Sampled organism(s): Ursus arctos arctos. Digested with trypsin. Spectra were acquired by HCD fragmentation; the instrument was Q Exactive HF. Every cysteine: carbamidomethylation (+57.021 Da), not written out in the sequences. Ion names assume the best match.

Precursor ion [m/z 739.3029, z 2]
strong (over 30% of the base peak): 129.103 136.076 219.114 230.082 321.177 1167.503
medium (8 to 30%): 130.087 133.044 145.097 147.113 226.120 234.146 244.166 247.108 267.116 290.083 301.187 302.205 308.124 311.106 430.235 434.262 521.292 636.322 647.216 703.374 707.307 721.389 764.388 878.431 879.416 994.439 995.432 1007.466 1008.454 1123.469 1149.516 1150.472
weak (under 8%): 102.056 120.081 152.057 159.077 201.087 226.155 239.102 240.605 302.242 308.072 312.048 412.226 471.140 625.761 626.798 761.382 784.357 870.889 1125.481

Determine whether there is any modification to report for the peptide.
Yes, as follows: oxidation on M2.

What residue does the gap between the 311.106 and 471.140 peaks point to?
The residue mass of cysteine (C) with carbamidomethylation is 160.031, which matches the gap of 160.034.

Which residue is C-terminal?
Lysine (K)

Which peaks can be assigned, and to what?
* 136.076 = immonium Y
* 321.177 = y3+
* 1167.503 = y10+
* 129.103 = y1-H2O+
* 147.113 = y1+
* 311.106 = b2+
* 878.431 = y8+
* 521.292 = y5+
* 234.146 = y2+
* 636.322 = y6+
* 247.108 = b2-CH4SO+
* 1007.466 = y9+
* 133.044 = immonium C(cam)
* 434.262 = y4+
* 1150.472 = y10-NH3+
* 707.307 = precursor-CH4SO++
* 130.087 = y1-NH3+
* 764.388 = y7+
* 102.056 = immonium E
* 471.140 = b3+

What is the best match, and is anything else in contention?
- YM[Oxidation]CENQDSISSK (0.99)

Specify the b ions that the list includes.
b2 and b3.

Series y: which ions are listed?
y1, y2, y3, y4, y5, y6, y7, y8, y9 and y10.